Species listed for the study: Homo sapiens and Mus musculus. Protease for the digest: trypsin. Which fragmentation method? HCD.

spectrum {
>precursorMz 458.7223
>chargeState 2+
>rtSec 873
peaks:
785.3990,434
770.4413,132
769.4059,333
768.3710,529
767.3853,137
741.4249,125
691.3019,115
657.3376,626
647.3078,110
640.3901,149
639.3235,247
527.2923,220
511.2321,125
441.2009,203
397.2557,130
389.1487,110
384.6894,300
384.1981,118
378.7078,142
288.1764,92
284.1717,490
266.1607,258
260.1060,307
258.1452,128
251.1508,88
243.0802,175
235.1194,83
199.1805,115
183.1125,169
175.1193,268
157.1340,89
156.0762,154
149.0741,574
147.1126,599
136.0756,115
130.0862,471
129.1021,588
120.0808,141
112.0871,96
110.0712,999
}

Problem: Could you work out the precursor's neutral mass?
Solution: The expression (m/z − 1.00728) × 2 evaluates to 915.430 Da.

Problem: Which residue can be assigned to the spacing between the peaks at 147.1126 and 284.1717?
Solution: Between the peaks lies a gap of 137.0591, matching histidine (H), for which the residue mass is 137.0589.

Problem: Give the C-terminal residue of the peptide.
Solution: Lysine (K).

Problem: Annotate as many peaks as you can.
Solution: 110.0712 imm(H), 129.1021 y1-H2O, 130.0862 y1-NH3, 147.1126 y1, 243.0802 b2-NH3, 251.1508 internal LH, 260.1060 b2, 266.1607 y2-H2O, 284.1717 y2, 384.1981 y6-H2O++, 384.6894 y6-NH3++, 389.1487 b3, 397.2557 y3, 511.2321 internal EMLH, 639.3235 y5-H2O, 657.3376 y5, 767.3853 y6-H2O, 768.3710 y6-NH3, 785.3990 y6

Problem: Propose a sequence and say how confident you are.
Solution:
1) MQEMLHK (0.99)

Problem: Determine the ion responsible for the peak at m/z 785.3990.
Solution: m/z 785.3990 is identified as y6, representing the last 6 residues (QEMLHK), charge 1+.

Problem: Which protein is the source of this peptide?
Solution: Septin-4 (SEPTIN4, O43236, Homo sapiens), residues 463 to 469 (shared; other genes: 1).

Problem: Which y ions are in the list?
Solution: y1, y2, y3, y5 and y6.